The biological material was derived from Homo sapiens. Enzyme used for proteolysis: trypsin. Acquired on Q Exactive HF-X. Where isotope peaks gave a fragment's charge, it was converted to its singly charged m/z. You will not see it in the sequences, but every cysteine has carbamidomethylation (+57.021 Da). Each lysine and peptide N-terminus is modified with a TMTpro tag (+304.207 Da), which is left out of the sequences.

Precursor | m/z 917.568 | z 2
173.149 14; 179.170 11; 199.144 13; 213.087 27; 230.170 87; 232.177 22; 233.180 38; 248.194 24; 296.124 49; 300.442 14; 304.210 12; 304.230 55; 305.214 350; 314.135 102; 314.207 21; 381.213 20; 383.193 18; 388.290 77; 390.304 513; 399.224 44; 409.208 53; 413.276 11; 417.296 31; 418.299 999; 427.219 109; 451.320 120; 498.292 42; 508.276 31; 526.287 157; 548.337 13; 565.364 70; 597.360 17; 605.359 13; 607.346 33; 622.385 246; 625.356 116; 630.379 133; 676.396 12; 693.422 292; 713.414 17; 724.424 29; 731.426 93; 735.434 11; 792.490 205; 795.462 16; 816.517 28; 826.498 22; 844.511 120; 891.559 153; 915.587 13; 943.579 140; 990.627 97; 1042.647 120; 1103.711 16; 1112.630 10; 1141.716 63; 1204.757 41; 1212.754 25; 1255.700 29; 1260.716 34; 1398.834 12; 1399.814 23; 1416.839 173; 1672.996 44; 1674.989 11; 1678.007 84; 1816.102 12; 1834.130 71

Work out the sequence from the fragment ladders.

The uncharged mass of the precursor at m/z 917.568 (2+) is 1833.121 Da.

y ions, from the C-terminus, starting at water plus a proton (19.018):
y1 451.320: +432.302 = K(+304.21)
y2 565.364: +114.044 = N
y3 622.385: +57.021 = G
y4 693.422: +71.037 = A
y5 792.490: +99.068 = V
y6 891.559: +99.069 = V
y7 990.627: +99.068 = V
y8 1103.711: +113.084 = L/I
y9 1204.757: +101.046 = T
y11 1416.839: +212.082 = a mass that would fit D + P
MH+ - last y ion: 417.29 = L/I with the terminal +304.21

Series: b; read from: N-terminus; start: a proton (1.007):
b1 418.299: +417.292 = L/I with the terminal +304.21
b3 630.379: +212.080 = a mass that would fit D + P
b4 731.426: +101.047 = T
b5 844.511: +113.085 = L/I
b6 943.579: +99.068 = V
b7 1042.647: +99.068 = V
b8 1141.716: +99.069 = V
b9 1212.754: +71.038 = A
How far from the last b ion to MH+ minus water? 603.36 = an open gap

Reading, N- to C-terminus: L{212.080}TLVVVAGNK (unresolved stretches are given as masses). I and L are not distinguished.

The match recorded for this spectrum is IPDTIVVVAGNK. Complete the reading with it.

212.080: PD, 212.080 by calculation
The whole peptide comes to 1833.122 Da, against 1833.121 measured.

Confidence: near certain
Explained peaks: b1 418.299; a1 390.304; tag ion 305.214; y4 693.422; y3 622.385; y5 792.490; y11 1416.839; int(PDTIV) 526.287; y6 891.559; b6 943.579; b3 630.379; b7 1042.647; y1 451.320; b5 844.511; int(PDTIVV) 625.356; int(PDTI) 427.219; int(PDT) 314.135; y7 990.627; b4 731.426; parent 1834.130; y2 565.364; b8 1141.716; int(PDT-H2O) 296.124; y9 1204.757; a5 816.517; int(PD) 213.087; b9 1212.754; y11-NH3 1399.814; b5-H2O 826.498; int(TIV) 314.207; b4-H2O 713.414; y8 1103.711; y3-NH3 605.359; a6 915.587; y2-NH3 548.337; int(VV) 199.144; y4-NH3 676.396; y11-H2O 1398.834; int(TIVV) 413.276